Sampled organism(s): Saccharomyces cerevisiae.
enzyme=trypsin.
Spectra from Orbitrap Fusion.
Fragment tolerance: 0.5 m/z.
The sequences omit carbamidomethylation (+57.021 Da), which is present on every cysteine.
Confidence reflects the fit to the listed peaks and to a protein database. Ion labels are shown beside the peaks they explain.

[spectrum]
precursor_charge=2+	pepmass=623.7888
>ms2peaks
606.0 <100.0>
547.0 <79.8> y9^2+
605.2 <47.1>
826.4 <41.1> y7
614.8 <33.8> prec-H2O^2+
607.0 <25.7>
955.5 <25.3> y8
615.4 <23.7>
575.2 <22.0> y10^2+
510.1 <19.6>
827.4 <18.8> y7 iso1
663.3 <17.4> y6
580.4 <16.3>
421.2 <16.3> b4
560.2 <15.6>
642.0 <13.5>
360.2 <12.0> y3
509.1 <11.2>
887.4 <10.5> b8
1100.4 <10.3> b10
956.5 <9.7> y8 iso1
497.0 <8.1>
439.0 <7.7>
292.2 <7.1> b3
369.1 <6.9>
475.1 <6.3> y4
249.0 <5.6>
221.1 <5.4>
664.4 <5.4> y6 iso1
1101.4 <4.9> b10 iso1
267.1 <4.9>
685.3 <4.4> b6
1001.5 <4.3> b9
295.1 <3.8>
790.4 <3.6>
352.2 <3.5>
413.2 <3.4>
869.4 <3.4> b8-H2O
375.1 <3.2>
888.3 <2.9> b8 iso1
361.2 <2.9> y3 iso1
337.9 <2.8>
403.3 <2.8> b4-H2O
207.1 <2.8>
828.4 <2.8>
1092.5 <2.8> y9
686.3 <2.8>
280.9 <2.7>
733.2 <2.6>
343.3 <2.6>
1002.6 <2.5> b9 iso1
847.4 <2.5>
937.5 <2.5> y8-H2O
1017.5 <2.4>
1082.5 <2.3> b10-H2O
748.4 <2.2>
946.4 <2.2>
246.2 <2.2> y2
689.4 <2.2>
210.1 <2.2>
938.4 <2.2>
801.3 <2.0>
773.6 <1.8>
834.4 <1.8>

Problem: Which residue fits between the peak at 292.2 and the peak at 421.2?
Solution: Spacing 129.0 -> glutamate (E), residue mass 129.0.

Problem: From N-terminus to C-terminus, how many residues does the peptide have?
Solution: Number of residues: 11.

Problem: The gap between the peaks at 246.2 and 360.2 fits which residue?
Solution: Gap of 114.0 observed, consistent with residue mass 114.0 for asparagine (N).

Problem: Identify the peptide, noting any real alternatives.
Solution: PGHEYTSDNVK, 0.99